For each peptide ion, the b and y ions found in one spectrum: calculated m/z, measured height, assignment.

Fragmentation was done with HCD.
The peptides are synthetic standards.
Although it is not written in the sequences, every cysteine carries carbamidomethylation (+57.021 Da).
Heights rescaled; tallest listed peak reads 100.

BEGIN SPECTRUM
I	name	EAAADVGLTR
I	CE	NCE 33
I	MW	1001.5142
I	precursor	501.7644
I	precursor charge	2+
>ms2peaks
Mz 175.119 Int 29 = y1
Mz 201.087 Int 26 = b2
Mz 272.124 Int 10 = b3
Mz 276.167 Int 10 = y2
Mz 389.251 Int 7 = y3
Mz 437.243 Int 4 = y9^2
Mz 446.272 Int 100 = y4
Mz 545.341 Int 69 = y5
Mz 660.367 Int 97 = y6
Mz 731.405 Int 63 = y7
Mz 802.442 Int 52 = y8
END SPECTRUM

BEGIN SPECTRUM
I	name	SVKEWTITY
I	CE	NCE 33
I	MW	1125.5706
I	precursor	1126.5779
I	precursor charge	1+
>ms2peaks
Mz 182.081 Int 2 = y1
Mz 187.108 Int 6 = b2
Mz 283.129 Int 10 = y2
Mz 315.203 Int 16 = b3
Mz 396.213 Int 3 = y3
Mz 444.245 Int 100 = b4
Mz 630.325 Int 40 = b5
Mz 683.340 Int 2 = y5
Mz 731.372 Int 35 = b6
Mz 844.456 Int 24 = b7
Mz 940.477 Int 11 = y7
Mz 945.504 Int 10 = b8
END SPECTRUM

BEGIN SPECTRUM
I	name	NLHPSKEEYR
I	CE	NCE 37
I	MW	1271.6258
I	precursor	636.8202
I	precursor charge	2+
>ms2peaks
Mz 175.119 Int 29 = y1
Mz 338.182 Int 18 = y2
Mz 365.193 Int 19 = b3
Mz 454.727 Int 7 = y7^2
Mz 523.257 Int 7 = y8^2
Mz 596.267 Int 6 = y4
Mz 811.394 Int 13 = y6
Mz 908.447 Int 100 = y7
Mz 1045.506 Int 12 = y8
END SPECTRUM

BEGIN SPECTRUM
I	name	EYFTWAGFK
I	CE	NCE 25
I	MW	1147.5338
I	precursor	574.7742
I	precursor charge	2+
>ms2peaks
Mz 147.113 Int 7 = y1
Mz 293.113 Int 23 = b2
Mz 294.181 Int 5 = y2
Mz 351.203 Int 27 = y3
Mz 355.187 Int 6 = y6^2
Mz 422.240 Int 49 = y4
Mz 428.721 Int 32 = y7^2
Mz 440.182 Int 2 = b3
Mz 510.253 Int 3 = y8^2
Mz 541.229 Int 1 = b4
Mz 608.319 Int 78 = y5
Mz 709.367 Int 100 = y6
Mz 856.435 Int 90 = y7
Mz 1019.499 Int 4 = y8
END SPECTRUM

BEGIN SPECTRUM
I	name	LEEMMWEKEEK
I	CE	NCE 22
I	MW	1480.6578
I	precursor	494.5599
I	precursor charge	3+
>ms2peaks
Mz 147.113 Int 4 = y1
Mz 243.134 Int 34 = b2
Mz 276.155 Int 6 = y2
Mz 372.177 Int 2 = b3
Mz 405.198 Int 2 = y3
Mz 424.711 Int 3 = y6^2
Mz 490.231 Int 8 = y7^2
Mz 533.293 Int 3 = y4
Mz 555.752 Int 15 = y8^2
Mz 603.762 Int 3 = b9^2
Mz 620.273 Int 100 = y9^2
Mz 662.336 Int 3 = y5
Mz 684.794 Int 67 = y10^2
Mz 848.415 Int 3 = y6
Mz 979.455 Int 2 = y7
END SPECTRUM

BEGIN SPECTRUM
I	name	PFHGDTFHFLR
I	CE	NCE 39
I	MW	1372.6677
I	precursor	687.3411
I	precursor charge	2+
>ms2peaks
Mz 175.119 Int 63 = y1
Mz 245.128 Int 7 = b2
Mz 288.203 Int 14 = y2
Mz 360.203 Int 3 = y5^2
Mz 382.187 Int 15 = b3
Mz 410.727 Int 2 = y6^2
Mz 435.271 Int 16 = y3
Mz 496.751 Int 6 = y8^2
Mz 565.281 Int 60 = y9^2
Mz 572.330 Int 22 = y4
Mz 638.815 Int 2 = y10^2
Mz 719.399 Int 13 = y5
Mz 820.446 Int 60 = y6
Mz 935.473 Int 26 = y7
Mz 992.495 Int 100 = y8
Mz 1129.554 Int 21 = y9
Mz 1276.622 Int 4 = y10
END SPECTRUM